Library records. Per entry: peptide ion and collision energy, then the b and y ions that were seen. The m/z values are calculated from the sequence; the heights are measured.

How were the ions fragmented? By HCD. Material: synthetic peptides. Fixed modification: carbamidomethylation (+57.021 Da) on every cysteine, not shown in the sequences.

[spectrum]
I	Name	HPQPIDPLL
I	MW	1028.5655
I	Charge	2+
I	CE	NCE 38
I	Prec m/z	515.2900
MZ,Height,Ion
132.102,0.23,y1
230.619,0.02,b4++
235.119,0.34,b2
245.186,0.07,y2
287.161,0.04,b5++
342.239,0.05,y3
344.674,0.03,b6++
363.178,0.29,b3
393.201,0.02,b7++
460.230,0.07,b4
573.314,0.14,b5
688.341,1.00,b6
785.394,0.13,b7
898.478,0.04,b8

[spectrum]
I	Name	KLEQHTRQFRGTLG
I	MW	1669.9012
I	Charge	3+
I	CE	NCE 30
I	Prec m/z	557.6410
MZ,Height,Ion
189.123,0.01,y2
242.186,0.04,b2
371.229,0.03,b3
447.251,0.02,b7++
467.764,0.02,y8++
518.288,0.07,y9++
586.818,0.10,y10++
650.847,0.20,y11++
715.368,0.85,y12++
771.910,1.00,y13++
778.421,0.01,y7

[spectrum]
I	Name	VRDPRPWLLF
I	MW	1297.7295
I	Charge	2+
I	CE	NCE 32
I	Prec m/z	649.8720
MZ,Height,Ion
166.086,0.04,y1
256.177,0.04,b2
279.170,0.04,y2
371.204,0.89,b3
510.791,0.03,b8++
567.333,0.06,b9++
624.358,0.03,b5
675.386,0.02,y5
928.540,1.00,y7
1043.567,0.02,y8

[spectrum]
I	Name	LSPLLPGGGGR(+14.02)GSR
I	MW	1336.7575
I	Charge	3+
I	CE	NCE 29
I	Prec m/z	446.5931
MZ,Height,Ion
201.123,0.04,b2
298.176,0.02,b3
359.191,0.02,y8++
407.718,1.00,y9++
411.260,0.02,b4
464.260,0.47,y10++
520.802,0.22,y11++
569.328,0.40,y12++
612.844,0.04,y13++
814.428,0.04,y9

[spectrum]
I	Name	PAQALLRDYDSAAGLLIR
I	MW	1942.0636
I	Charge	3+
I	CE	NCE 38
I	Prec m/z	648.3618
MZ,Height,Ion
169.097,0.38,b2
175.119,0.48,y1
288.203,0.12,y2
297.156,0.31,b3
368.193,0.15,b4
401.287,0.12,y3
433.248,0.03,b8++
481.277,0.04,b5
514.371,0.07,y4
571.393,0.32,y5
572.293,0.04,b10++
615.809,0.01,b11++
642.430,0.34,y6
675.362,0.08,y12++
713.467,0.15,y7
731.904,0.19,y13++
788.446,0.26,y14++
800.499,0.67,y8
823.965,0.63,y15++
865.489,0.04,b8
887.994,0.71,y16++
915.526,0.21,y9
923.513,1.00,y17++
1078.589,0.17,y10
1143.579,0.05,b10
1193.616,0.16,y11

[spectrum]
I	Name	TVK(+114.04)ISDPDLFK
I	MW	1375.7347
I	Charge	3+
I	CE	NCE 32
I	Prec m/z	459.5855
MZ,Height,Ion
147.113,0.14,y1
201.123,0.24,b2
222.134,0.04,b3++
294.181,0.25,y2
310.176,0.42,y5++
322.192,0.03,b5++
407.265,0.20,y3
443.261,0.28,b3
522.292,0.22,y4
556.345,0.04,b4
588.817,0.07,y9++
619.345,1.00,y5
643.377,0.01,b5
734.372,0.11,y6
758.404,0.03,b6
821.404,0.39,y7
934.488,0.11,y8

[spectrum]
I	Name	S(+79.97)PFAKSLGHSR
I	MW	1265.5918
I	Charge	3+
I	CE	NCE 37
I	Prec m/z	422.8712
MZ,Height,Ion
175.119,0.51,y1
200.109,0.21,y3++
228.619,0.11,y4++
262.151,0.33,y2
328.677,0.07,y6++
392.725,0.17,y7++
399.210,0.23,y3
428.243,0.11,y8++
456.231,0.67,y4
501.778,0.06,y9++
569.315,0.36,y5
656.347,1.00,y6
784.442,0.19,y7
855.480,0.11,y8
1002.548,0.04,y9

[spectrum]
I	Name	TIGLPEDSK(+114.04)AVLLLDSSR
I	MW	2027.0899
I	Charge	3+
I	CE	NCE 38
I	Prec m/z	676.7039
MZ,Height,Ion
175.119,0.17,y1
215.139,0.61,b2
272.160,1.00,b3
349.183,0.67,y3
385.245,0.10,b4
464.210,0.41,y4
528.272,0.02,b9++
577.294,0.64,y5
608.356,0.02,y10++
613.325,0.05,b11++
690.378,0.76,y6
803.462,0.95,y7
822.434,0.23,y14++
902.531,0.55,y8
973.568,0.76,y9
1215.706,0.13,y10
1302.738,0.15,y11
1417.765,0.17,y12
1546.807,0.06,y13

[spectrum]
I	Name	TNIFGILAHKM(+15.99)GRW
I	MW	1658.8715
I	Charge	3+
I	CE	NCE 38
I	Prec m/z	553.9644
MZ,Height,Ion
205.097,0.06,y1
216.098,1.00,b2
329.182,0.07,b3
347.179,0.01,y5++
415.708,0.13,y6++
418.220,0.06,y3
451.227,0.08,y7++
507.769,0.11,y8++
564.311,0.04,y9++
565.255,0.06,y4
592.821,0.14,y10++
666.356,0.12,y11++
693.350,0.08,y5
722.898,0.02,y12++
830.409,0.07,y6
901.446,0.06,y7
1014.530,0.04,y8
1184.636,0.01,y10

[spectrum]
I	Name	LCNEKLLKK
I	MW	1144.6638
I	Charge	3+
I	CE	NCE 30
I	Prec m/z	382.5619
MZ,Height,Ion
147.113,0.53,y1
274.122,0.19,b2
275.208,0.33,y2
388.292,0.19,y3
436.782,0.16,y7++
501.376,0.18,y4
516.797,1.00,y8++
629.471,0.04,y5
645.302,0.12,b5
758.387,0.13,b6
758.513,0.04,y6

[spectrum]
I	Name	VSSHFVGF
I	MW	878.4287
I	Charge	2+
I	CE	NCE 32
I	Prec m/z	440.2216
MZ,Height,Ion
166.086,1.00,y1
187.108,0.13,b2
223.108,0.33,y2
411.199,0.16,b4
558.267,0.47,b5
606.303,0.06,y5
657.336,0.05,b6
693.336,0.03,y6
714.357,0.06,b7
780.367,0.10,y7

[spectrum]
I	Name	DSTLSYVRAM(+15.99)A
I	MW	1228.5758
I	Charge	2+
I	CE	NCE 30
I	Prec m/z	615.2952
MZ,Height,Ion
203.066,0.05,b2
237.090,0.03,y2
304.114,0.15,b3
308.127,0.02,y3
417.198,0.03,b4
464.229,0.17,y4
504.230,0.04,b5
514.266,0.08,y9++
563.297,0.25,y5
726.360,0.35,y6
813.392,1.00,y7
922.463,0.05,b8
926.476,0.23,y8
993.500,0.01,b9
1027.524,0.06,y9